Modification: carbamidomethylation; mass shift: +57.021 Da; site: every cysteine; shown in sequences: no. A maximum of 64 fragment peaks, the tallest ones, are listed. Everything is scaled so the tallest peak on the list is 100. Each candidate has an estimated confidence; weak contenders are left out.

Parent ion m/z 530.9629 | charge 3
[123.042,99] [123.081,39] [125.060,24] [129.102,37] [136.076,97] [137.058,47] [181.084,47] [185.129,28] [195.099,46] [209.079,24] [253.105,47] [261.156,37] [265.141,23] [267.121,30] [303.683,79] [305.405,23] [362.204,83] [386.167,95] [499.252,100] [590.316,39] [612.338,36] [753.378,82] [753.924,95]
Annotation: 261.156 y(2) | 362.204 y(3) | 590.316 y(5) | 753.378 y(6) | 386.167 b(4) | 499.252 b(5) | 612.338 b(6) | 129.102 y(1)-H2O | 185.129 int AL | 136.076 imm(Y)
Sequences that fit:
#1 DAQALLLLYDITNK (0.99)
Modifications: none; Elemental formula: C72H119N17O23; Calculated mass: 1589.8665 Da; Share of listed intensity explained: 50%; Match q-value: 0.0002; Observed mass: 1589.867 Da

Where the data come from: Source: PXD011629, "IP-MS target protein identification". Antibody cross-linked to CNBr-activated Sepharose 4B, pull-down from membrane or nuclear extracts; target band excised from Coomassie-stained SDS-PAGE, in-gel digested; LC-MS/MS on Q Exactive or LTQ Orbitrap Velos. Proteolysis was carried out with trypsin. Precursor fragmentation: HCD.